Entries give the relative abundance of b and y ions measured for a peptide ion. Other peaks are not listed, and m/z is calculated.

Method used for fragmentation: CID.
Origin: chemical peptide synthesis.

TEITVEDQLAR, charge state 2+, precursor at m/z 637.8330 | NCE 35
731.368 | 1.000 y6
931.484 | 0.720 y8
522.788 | 0.650 y9++
1044.568 | 0.430 y9
830.437 | 0.380 y7
602.326 | 0.320 y5
544.298 | 0.310 b5
231.098 | 0.230 b2
344.182 | 0.150 b3
1029.510 | 0.130 b9
445.229 | 0.120 b4
1100.547 | 0.110 b10
246.156 | 0.100 y2
359.240 | 0.100 y3
487.299 | 0.100 y4
673.340 | 0.080 b6
788.367 | 0.060 b7
916.426 | 0.050 b8
415.722 | 0.040 y7++
587.309 | 0.040 y10++
466.246 | 0.020 y8++

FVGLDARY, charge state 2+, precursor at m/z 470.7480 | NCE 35
694.352 | 1.000 y6
247.144 | 0.260 b2
524.246 | 0.170 y4
409.219 | 0.090 y3
759.415 | 0.080 b7
417.250 | 0.070 b4
182.081 | 0.060 y1
637.330 | 0.050 y5
304.166 | 0.040 b3
380.211 | 0.040 b7++
532.277 | 0.040 b5
397.214 | 0.020 y7++
793.420 | 0.020 y7
338.182 | 0.010 y2
603.314 | 0.010 b6

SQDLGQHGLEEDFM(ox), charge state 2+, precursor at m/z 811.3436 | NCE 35
1065.496 | 1.000 b10
1194.539 | 0.950 b11
1309.566 | 0.850 b12
1456.634 | 0.740 b13
936.453 | 0.690 b9
728.821 | 0.590 b13++
1178.478 | 0.580 y10
313.122 | 0.450 y2
655.286 | 0.340 b12++
646.285 | 0.330 y11++
1291.562 | 0.310 y11
1406.589 | 0.290 y12
428.149 | 0.250 y3
686.234 | 0.250 y5
993.398 | 0.230 y8
557.191 | 0.210 y4
331.125 | 0.200 b3
766.348 | 0.200 b7
703.798 | 0.130 y12++
629.289 | 0.120 b6
856.339 | 0.110 y7
444.209 | 0.080 b4
767.828 | 0.060 y13++
589.743 | 0.050 y10++
501.230 | 0.040 b5
799.318 | 0.040 y6
823.369 | 0.040 b8
412.188 | 0.030 b8++
597.773 | 0.030 b11++
1121.457 | 0.030 y9
533.252 | 0.020 b10++

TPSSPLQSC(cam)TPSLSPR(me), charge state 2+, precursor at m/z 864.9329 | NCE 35
678.851 | 1.000 y12++
1018.499 | 1.000 y9
670.388 | 0.970 y6
1356.646 | 0.770 b13
931.467 | 0.380 y8
771.436 | 0.370 y7
1146.557 | 0.370 y10
373.172 | 0.350 b4
814.409 | 0.270 y15++
722.367 | 0.190 y13++
1059.478 | 0.160 b10
1443.678 | 0.150 b14
711.367 | 0.120 b7
765.883 | 0.120 y14++
286.140 | 0.100 b3
1259.641 | 0.090 y11
573.336 | 0.080 y5
583.309 | 0.070 b6
1530.758 | 0.070 y14
798.399 | 0.050 b8
958.430 | 0.050 b9
486.303 | 0.030 y4
630.324 | 0.030 y11++
1243.562 | 0.020 b12
470.225 | 0.010 b5

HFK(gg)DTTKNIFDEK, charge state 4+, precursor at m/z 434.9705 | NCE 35
391.182 | 1.000 y3
487.909 | 0.530 b11+++
538.251 | 0.320 y4
543.770 | 0.320 b8++
600.312 | 0.320 b9++
276.155 | 0.280 y2
548.288 | 0.260 y9++
422.701 | 0.140 b6++
497.764 | 0.110 y8++
486.749 | 0.100 b7++
321.653 | 0.090 b4++
264.140 | 0.080 b3++
400.544 | 0.080 b9+++
269.629 | 0.070 y4++
372.177 | 0.070 b5++
605.801 | 0.070 y10++
530.923 | 0.060 b12+++
362.849 | 0.050 b8+++
673.846 | 0.050 b10++
527.273 | 0.040 b3
147.113 | 0.030 y1
285.135 | 0.030 b2
326.171 | 0.030 y5++
365.861 | 0.030 y9+++
651.335 | 0.030 y5
383.193 | 0.020 y6++
404.203 | 0.020 y10+++
449.567 | 0.020 b10+++
484.916 | 0.020 y11+++
533.939 | 0.020 y12+++
642.299 | 0.020 b4
447.240 | 0.010 y7++
731.360 | 0.010 b11++
765.378 | 0.010 y6

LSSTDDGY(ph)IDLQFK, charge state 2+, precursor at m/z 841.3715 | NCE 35
1063.486 | 1.000 y8
763.435 | 0.830 y6
784.829 | 0.700 y13++
1178.513 | 0.680 y9
741.313 | 0.640 y12++
650.351 | 0.470 y5
1293.540 | 0.450 y10
535.324 | 0.340 y4
1006.465 | 0.310 y7
1147.419 | 0.190 b10
294.181 | 0.180 y2
422.240 | 0.180 y3
619.257 | 0.180 b6
919.308 | 0.170 b8
1032.392 | 0.170 b9
504.230 | 0.160 b5
697.797 | 0.160 y11++
676.278 | 0.150 b7
1394.588 | 0.150 y11
647.274 | 0.140 y10++
1260.503 | 0.130 b11
1535.630 | 0.120 b13
1388.562 | 0.110 b12
1481.620 | 0.090 y12
589.760 | 0.080 y9++
389.203 | 0.050 b4
288.155 | 0.040 b3
532.247 | 0.030 y8++
503.736 | 0.010 y7++

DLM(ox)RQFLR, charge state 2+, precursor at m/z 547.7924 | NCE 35
490.279 | 1.000 y7++
920.466 | 0.100 b7
175.119 | 0.060 y1
532.255 | 0.040 b4
563.330 | 0.040 y4
807.382 | 0.040 b6
376.154 | 0.030 b3
433.737 | 0.030 y6++
435.271 | 0.030 y3
229.118 | 0.020 b2
288.203 | 0.020 y2
660.313 | 0.020 b5
866.466 | 0.020 y6
360.219 | 0.010 y5++
460.737 | 0.010 b7++

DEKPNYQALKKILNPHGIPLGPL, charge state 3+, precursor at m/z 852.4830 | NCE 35
1030.568 | 1.000 b18++
1092.139 | 0.590 y20++
1164.147 | 0.360 b21++
771.438 | 0.350 b13++
496.313 | 0.300 y5
1135.636 | 0.230 b20++
828.459 | 0.140 b14++
900.530 | 0.110 y9
1014.573 | 0.090 y10
945.515 | 0.080 b16++
1127.657 | 0.080 y11
714.896 | 0.070 b12++
974.026 | 0.070 b17++
803.477 | 0.060 y8
1156.186 | 0.060 y21++
286.176 | 0.050 y3
658.354 | 0.050 b11++
946.427 | 0.040 b8
1043.612 | 0.040 y19++
1079.094 | 0.040 b19++
1059.510 | 0.030 b9
1240.741 | 0.030 y12
666.419 | 0.020 y7
684.922 | 0.020 y13++
748.969 | 0.020 y14++
805.511 | 0.020 y15++
986.591 | 0.020 y18++
1187.605 | 0.020 b10
1368.836 | 0.020 y13
473.717 | 0.010 b8++
747.331 | 0.010 b6
841.030 | 0.010 y16++
875.389 | 0.010 b7

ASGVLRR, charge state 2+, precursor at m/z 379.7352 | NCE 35
175.119 | 1.000 y1
584.352 | 0.961 b6
344.217 | 0.863 y6++
300.701 | 0.647 y5++
444.304 | 0.353 y3
428.250 | 0.216 b5
315.166 | 0.196 b4
159.076 | 0.177 b2
331.220 | 0.177 y2
272.190 | 0.157 y4++
600.394 | 0.157 y5
292.679 | 0.137 b6++
216.098 | 0.118 b3
543.373 | 0.039 y4
687.426 | 0.039 y6

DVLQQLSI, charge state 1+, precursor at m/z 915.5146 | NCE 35
697.388 | 1.000 b6
784.420 | 0.630 b7
584.304 | 0.200 b5
701.419 | 0.070 y6
456.245 | 0.060 b4
460.277 | 0.050 y4
588.335 | 0.050 y5
328.187 | 0.020 b3

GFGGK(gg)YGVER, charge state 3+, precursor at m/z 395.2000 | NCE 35
490.251 | 1.000 y8++
205.097 | 0.160 b2
460.251 | 0.150 y4
304.162 | 0.100 y2
362.674 | 0.100 b6++
461.741 | 0.070 y7++
312.161 | 0.060 y5++
403.230 | 0.050 y3
433.230 | 0.050 y6++
440.719 | 0.050 b8++
623.315 | 0.040 y5
230.629 | 0.030 y4++
561.278 | 0.030 b5
262.119 | 0.020 b3
281.143 | 0.020 b5++
724.341 | 0.020 b6
175.119 | 0.010 y1
202.119 | 0.010 y3++
319.140 | 0.010 b4

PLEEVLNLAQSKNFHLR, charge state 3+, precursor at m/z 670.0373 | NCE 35
899.484 | 1.000 y15++
834.963 | 0.260 y14++
720.907 | 0.240 y12++
956.026 | 0.220 y16++
770.441 | 0.180 y13++
469.229 | 0.050 b4
686.373 | 0.050 y5
901.500 | 0.050 y7
340.187 | 0.040 b3
550.802 | 0.040 y9++
568.298 | 0.040 b5
211.144 | 0.030 b2
607.344 | 0.030 y10++
664.365 | 0.030 y11++
1029.559 | 0.030 y8
425.262 | 0.020 y3
451.254 | 0.020 y7++
515.283 | 0.020 y8++
572.330 | 0.020 y4
661.869 | 0.020 b12++
795.425 | 0.020 b7
814.468 | 0.020 y6
917.497 | 0.020 b16++
1100.596 | 0.020 y9
681.382 | 0.010 b6
908.509 | 0.010 b8

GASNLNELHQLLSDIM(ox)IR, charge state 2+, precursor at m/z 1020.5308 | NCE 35
1177.596 | 1.000 b11
1241.667 | 0.870 y10
1290.680 | 0.826 b12
936.453 | 0.609 b9
750.381 | 0.565 y6
976.550 | 0.565 y8
1104.608 | 0.565 y9
548.323 | 0.522 y4
1064.512 | 0.522 b10
1492.739 | 0.522 b14
799.394 | 0.478 b8
863.466 | 0.478 y7
686.310 | 0.391 b7
912.985 | 0.348 y15++
1354.751 | 0.348 y11
956.501 | 0.217 y16++
663.349 | 0.174 y5
855.964 | 0.130 y14++
1377.712 | 0.130 b13
1483.794 | 0.130 y12
1597.837 | 0.130 y13
1605.823 | 0.130 b15
435.238 | 0.087 y3
1865.943 | 0.087 b17
443.225 | 0.043 b5

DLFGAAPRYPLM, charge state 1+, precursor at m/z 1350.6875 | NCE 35
1235.661 | 1.000 y11
828.436 | 0.100 b8
776.412 | 0.080 y6
991.500 | 0.050 b9
1201.636 | 0.050 b11
1122.576 | 0.040 y10
975.508 | 0.030 y9
523.258 | 0.020 y4
847.449 | 0.020 y7
918.487 | 0.020 y8